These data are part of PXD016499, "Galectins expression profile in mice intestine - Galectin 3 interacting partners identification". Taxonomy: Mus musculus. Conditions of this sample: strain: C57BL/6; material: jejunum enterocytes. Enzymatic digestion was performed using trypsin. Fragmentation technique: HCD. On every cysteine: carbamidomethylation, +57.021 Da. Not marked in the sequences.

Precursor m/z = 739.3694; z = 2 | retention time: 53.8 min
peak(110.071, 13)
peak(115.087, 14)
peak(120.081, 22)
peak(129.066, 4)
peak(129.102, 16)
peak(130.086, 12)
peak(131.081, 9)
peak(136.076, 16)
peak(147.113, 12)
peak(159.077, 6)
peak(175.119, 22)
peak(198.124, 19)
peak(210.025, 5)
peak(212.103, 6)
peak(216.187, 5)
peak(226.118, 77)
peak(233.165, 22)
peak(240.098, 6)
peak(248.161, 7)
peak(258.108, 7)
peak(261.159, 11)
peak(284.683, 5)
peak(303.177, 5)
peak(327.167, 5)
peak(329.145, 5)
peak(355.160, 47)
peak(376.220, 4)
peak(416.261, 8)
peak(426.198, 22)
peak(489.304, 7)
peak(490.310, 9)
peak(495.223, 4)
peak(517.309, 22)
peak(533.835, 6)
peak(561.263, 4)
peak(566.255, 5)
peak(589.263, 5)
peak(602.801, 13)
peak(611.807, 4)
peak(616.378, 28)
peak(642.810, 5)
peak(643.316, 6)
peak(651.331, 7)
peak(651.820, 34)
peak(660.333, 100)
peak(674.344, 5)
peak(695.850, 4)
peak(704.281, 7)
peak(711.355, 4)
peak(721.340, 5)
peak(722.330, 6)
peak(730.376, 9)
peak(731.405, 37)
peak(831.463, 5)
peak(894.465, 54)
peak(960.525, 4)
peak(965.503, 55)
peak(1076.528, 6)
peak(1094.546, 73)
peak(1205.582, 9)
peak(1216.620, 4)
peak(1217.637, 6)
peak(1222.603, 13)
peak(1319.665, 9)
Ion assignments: {"a2": 131.081, "imm(Y)": 136.076, "b2": 159.077, "y1": 175.119, "int. PQ-CO": 198.124, "int. PQ": 226.118, "int. QE-H2O": 240.098, "int. QE": 258.108, "y2": 303.177, "int. QEA": 329.145, "int. PQE": 355.160, "y3": 416.261, "int. APQE": 426.198, "b5-H2O": 495.223, "y4": 517.309, "b6-H2O": 566.255, "int. PQEAY": 589.263, "y10-H2O++": 602.801, "y10++": 611.807, "y5": 616.378, "y11-H2O++": 651.331, "y11-NH3++": 651.820, "y11++": 660.333, "y12++": 695.850, "y6": 731.405, "y7": 894.465, "y8": 965.503, "y9-H2O": 1076.528, "y9": 1094.546, "y10-NH3": 1205.582, "y10": 1222.603, "y11": 1319.665}
Best match: SAPQEAYDVTLQR, probability 99%
Formula: C63H100N18O23
Monoisotopic mass: 1476.7209 Da
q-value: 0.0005
From protein: Membrane-associated guanylate kinase, WW and PDZ domain-containing protein 3 (Magi3, Q9EQJ9)
Position in protein: 845-857
Species: Mus musculus
Measured neutral mass: 1476.724 Da
Residues the ladder does not order: none